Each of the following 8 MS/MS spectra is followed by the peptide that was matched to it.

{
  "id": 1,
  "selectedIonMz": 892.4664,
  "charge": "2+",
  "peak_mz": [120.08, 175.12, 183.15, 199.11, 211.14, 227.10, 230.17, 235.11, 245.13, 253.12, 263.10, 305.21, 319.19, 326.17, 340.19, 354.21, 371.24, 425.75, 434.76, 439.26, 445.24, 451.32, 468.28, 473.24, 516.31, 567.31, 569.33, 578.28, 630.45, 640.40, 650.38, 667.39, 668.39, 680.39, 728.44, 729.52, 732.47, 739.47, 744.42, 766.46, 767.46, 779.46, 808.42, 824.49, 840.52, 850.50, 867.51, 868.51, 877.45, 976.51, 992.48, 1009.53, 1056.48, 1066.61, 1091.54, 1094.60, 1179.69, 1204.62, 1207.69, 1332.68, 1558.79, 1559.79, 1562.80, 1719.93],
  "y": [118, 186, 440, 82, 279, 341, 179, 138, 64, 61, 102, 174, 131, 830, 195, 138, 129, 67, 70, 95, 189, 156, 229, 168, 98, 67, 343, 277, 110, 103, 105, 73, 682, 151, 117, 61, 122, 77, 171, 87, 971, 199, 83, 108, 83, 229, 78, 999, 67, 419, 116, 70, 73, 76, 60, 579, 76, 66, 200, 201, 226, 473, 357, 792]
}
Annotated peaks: y1 (175.12), y3 (371.24), y6 (728.44), y7 (877.45), y8 (976.51), y9 (1091.54), y10 (1204.62), y12 (1332.68), b5 (808.42), b7 (1056.48), y3-NH3 (354.21), b3-CH4SO (516.31), b5-CH4SO (744.42), b7-CH4SO (992.48), imm F (120.08), whole tag (305.21)
Matches:
#1 [+304.2071]-M[+15.9949]GALDVC[+45.9877]PFIPVR: 0.90

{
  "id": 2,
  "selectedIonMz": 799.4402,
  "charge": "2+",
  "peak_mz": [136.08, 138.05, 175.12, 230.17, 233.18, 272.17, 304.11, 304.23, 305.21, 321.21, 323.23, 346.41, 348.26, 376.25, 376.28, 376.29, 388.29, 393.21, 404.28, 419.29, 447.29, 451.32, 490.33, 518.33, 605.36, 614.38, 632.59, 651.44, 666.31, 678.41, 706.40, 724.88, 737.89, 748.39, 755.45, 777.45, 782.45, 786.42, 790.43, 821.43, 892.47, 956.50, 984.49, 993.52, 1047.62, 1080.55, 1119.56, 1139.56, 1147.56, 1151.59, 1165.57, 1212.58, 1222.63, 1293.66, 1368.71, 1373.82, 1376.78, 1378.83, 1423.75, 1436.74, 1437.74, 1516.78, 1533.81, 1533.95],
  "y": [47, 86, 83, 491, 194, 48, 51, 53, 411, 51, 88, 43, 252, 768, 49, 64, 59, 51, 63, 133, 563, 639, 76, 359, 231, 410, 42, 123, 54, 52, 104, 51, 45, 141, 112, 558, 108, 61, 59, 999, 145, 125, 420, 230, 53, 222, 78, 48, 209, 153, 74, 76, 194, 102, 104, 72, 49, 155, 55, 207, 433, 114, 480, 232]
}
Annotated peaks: y1 (451.32), y2 (614.38), y3 (777.45), y4 (892.47), y5 (993.52), y6 (1080.55), y7 (1151.59), y8 (1222.63), b1 (376.25), b2 (447.29), b3 (518.33), b4 (605.36), b5 (706.40), b6 (821.43), b7 (984.49), b8 (1147.56), a1 (348.26), a2 (419.29), a3 (490.33), a5 (678.41), a7 (956.50), precursor-H2O 2+ (790.43), int(STD) (304.11), imm Y (136.08), whole tag (305.21)
Matches:
#1 (+304.21)-AAASTDYYK(+304.21): 0.99
Matched intensity: 62%
Bond coverage: 8 of 8

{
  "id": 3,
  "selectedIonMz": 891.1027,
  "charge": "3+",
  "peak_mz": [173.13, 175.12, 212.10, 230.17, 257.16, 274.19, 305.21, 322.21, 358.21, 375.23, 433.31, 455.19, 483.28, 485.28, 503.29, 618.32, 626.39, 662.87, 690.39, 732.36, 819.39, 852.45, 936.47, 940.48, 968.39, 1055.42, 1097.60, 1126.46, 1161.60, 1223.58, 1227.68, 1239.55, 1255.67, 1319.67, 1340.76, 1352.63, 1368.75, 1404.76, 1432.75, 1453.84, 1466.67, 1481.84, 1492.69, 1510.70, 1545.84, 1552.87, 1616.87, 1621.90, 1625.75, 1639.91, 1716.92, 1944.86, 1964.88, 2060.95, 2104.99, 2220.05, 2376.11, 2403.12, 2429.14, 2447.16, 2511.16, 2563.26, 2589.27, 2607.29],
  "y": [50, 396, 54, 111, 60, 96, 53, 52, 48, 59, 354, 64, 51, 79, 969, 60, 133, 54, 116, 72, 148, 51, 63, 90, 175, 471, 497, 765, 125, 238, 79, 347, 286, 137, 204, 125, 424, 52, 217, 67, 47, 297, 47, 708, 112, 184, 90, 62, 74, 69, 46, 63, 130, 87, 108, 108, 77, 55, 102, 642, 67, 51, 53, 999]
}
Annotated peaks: y1 (175.12), y2 (274.19), y3 (375.23), y4 (503.29), y5 (618.32), y6 (732.36), y7 (819.39), y8 (968.39), y9 (1055.42), y10 (1126.46), y11 (1239.55), y12 (1352.63), y14 (1510.70), y18 (1964.88), y20 (2220.05), b7 (1161.60), b9 (1319.67), b10 (1432.75), b11 (1545.84), b12 (1616.87), b13 2+ (852.45), y2-NH3 (257.16), y3-NH3 (358.21), y4-H2O (485.28), y14-H2O (1492.69), b3-NH3 (690.39), b7-CH4SO (1097.60), b9-CH4SO (1255.67), b10-CH4SO (1368.75), b11-CH4SO (1481.84), b12-CH4SO (1552.87), b13-CH4SO (1639.91), b17-CH4SO (2104.99), a10 (1404.76), int(PN) (212.10), int(PNQD) (455.19), whole tag (305.21)
Matches:
#1 [+304.2071]-M[+15.9949]VRPNQDGTLIASC[+45.9877]SNDQTVR: 0.90

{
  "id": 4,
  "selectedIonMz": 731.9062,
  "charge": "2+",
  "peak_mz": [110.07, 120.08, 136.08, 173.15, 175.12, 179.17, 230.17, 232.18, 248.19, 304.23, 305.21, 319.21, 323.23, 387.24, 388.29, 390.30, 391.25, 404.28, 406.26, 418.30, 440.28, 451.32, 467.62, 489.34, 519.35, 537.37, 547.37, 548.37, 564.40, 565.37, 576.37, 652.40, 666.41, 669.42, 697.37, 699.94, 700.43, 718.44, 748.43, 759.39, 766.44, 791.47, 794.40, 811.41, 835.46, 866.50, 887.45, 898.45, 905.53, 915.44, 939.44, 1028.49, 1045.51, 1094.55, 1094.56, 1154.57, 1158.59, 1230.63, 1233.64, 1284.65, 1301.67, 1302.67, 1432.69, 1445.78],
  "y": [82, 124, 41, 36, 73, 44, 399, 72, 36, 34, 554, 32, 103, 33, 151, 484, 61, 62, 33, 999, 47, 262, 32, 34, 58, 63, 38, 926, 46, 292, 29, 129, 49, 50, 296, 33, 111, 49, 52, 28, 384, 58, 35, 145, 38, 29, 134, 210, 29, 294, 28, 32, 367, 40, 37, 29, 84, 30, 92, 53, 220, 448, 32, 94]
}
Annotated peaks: y1 (451.32), y2 (548.37), y3 (697.37), y4 (811.41), y5 (898.45), y6 (1045.51), b1 (418.30), b2 (565.37), b3 (652.40), b4 (766.44), b5 (915.44), y6-NH3 (1028.49), b4-H2O (748.43), a1 (390.30), a2 (537.37), a5 (887.45), imm F (120.08), whole tag (305.21)
Matches:
#1 [+304.2071]-IFSNC[+45.9877]PK[+304.2071]: 0.90

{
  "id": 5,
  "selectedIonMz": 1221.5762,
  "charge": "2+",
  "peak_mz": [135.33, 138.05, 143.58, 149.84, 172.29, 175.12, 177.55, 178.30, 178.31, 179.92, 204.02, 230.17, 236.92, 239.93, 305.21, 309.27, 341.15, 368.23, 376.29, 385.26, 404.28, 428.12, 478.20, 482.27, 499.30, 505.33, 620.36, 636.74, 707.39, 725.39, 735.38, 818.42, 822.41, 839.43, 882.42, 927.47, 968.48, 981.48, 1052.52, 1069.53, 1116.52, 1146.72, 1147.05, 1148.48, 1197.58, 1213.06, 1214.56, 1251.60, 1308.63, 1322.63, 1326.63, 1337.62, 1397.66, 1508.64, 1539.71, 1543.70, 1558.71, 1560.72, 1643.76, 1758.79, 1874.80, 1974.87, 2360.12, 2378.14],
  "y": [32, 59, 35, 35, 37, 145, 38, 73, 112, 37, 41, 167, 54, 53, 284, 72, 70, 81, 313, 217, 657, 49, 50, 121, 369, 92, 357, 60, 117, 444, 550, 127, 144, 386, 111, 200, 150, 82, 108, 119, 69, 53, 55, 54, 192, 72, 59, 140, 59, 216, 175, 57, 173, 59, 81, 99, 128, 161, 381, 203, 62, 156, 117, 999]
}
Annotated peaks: y1 (175.12), y3 (385.26), y4 (499.30), y6 (725.39), y7 (839.43), y8 (968.48), y9 (1069.53), y10 (1197.58), y11 (1326.63), y12 (1397.66), y13 (1560.72), b1 (404.28), b2 (505.33), b3 (620.36), b4 (735.38), b5 (882.42), b7 (1116.52), y3-NH3 (368.23), y4-NH3 (482.27), y6-H2O (707.39), y7-NH3 (822.41), y11-H2O (1308.63), y13-NH3 (1543.70), y14-CH4SO (1643.76), y15-CH4SO (1758.79), y17-CH4SO (1974.87), b5-CH4SO (818.42), b6-CH4SO (981.48), b7-CH4SO (1052.52), b11-CH4SO (1539.71), a1 (376.29), precursor-NH3 2+ (1213.06), int(ENP) (341.15), whole tag (305.21)
Matches:
#1 (+304.21)-VTDDM(+15.99)YAEQTENPENPLR: 0.99
Matched intensity: 68%
Bond coverage: 15 of 17

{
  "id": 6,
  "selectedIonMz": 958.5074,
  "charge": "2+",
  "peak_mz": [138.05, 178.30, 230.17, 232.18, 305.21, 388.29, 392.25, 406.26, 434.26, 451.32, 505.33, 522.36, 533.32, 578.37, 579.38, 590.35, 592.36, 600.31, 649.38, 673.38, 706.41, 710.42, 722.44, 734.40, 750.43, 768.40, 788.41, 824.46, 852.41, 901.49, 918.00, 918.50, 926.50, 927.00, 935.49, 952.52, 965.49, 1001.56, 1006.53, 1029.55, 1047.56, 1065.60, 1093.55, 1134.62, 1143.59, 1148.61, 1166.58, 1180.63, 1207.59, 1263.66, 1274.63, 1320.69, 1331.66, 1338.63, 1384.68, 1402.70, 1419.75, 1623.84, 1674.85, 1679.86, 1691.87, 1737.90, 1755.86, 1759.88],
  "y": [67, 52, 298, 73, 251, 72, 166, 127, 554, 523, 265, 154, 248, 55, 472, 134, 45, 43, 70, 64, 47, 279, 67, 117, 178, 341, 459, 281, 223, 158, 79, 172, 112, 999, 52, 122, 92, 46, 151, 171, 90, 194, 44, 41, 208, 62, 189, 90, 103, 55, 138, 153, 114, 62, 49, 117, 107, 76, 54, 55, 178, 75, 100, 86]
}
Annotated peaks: y1 (451.32), y2 (600.31), y4 (768.40), y8 (1166.58), b1 (392.25), b2 (505.33), b3 (592.36), b4 (649.38), b5 (750.43), b8 (1047.56), b9 (1148.61), b8-H2O (1029.55), a5 (722.44), whole tag (305.21)
Matches:
#1 [+304.2071]-SISGTPAETPAC[+45.9877]K[+304.2071]: 0.90

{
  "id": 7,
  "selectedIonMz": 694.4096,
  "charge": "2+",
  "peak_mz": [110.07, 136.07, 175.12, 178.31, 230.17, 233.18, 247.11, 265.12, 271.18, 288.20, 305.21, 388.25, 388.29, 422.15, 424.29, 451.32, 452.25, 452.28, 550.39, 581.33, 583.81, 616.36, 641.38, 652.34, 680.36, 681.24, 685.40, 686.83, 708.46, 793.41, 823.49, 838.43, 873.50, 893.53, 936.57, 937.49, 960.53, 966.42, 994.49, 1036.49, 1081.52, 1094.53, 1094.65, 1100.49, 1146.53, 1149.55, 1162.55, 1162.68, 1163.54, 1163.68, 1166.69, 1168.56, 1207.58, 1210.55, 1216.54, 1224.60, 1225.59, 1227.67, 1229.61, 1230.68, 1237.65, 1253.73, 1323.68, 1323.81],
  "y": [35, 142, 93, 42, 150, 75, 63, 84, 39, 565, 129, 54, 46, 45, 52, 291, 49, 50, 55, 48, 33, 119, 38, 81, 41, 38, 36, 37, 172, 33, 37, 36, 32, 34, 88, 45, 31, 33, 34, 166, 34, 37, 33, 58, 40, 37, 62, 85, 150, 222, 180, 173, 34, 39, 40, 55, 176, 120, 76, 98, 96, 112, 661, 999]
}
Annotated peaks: y1 (451.32), y2 (550.39), y4 (708.46), y5 (823.49), y6 (936.57), b1 (452.25), b3 (680.36), b5 (838.43), b6 (937.49), b3-CH4SO (616.36), b6-CH4SO (873.50), precursor-H2O 2+ (685.40), whole tag (305.21)
Matches:
#1 (+304.21)-M(+15.99)LDGTVK(+304.21): 0.90
Matched intensity: 16%
Bond coverage: 5 of 6

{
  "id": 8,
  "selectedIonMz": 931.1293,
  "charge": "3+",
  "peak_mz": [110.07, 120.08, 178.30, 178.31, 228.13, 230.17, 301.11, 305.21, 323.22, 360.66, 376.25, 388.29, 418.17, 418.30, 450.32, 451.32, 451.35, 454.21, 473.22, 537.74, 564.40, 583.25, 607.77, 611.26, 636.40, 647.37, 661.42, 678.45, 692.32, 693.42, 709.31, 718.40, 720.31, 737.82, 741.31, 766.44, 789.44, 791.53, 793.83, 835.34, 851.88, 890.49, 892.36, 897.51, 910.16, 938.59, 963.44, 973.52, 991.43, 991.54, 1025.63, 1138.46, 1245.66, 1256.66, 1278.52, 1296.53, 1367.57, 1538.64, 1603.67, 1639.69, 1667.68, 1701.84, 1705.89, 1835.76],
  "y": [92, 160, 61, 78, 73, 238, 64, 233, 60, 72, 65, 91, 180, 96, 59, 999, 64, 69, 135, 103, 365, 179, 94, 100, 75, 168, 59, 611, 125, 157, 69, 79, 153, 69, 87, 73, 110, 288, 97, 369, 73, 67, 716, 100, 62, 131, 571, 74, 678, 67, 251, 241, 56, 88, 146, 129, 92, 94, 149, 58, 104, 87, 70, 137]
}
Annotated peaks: y1 (451.32), y2 (564.40), y3 (678.45), y4 (791.53), y5 (938.59), y6 (1025.63), b1 (454.21), b2 (583.25), b3 (720.31), b3 2+ (360.66), b4 (835.34), b4 2+ (418.17), b5 (892.36), b6 (991.43), b7 (1138.46), b9 (1296.53), b10 (1367.57), b11 2+ (741.31), b12 (1538.64), b13 (1667.68), y3-NH3 (661.42), y9-NH3 2+ (647.37), b8-H2O 2+ (611.26), b9-H2O (1278.52), b13-CH4SO (1603.67), b15-H2O (1835.76), a3 (692.32), a6 (963.44), a13 (1639.69), int(IN) (228.13), int(NGE) (301.11), imm H (110.07), imm F (120.08), whole tag (305.21)
Matches:
#1 [+304.2071]-C[+45.9877]EHDGVM[+15.9949]TGANGEVSFINIK[+304.2071]: 0.90

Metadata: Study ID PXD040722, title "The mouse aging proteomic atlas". Sample origin: Mus musculus. Digestion protease: trypsin. Measured on Orbitrap Fusion Lumos.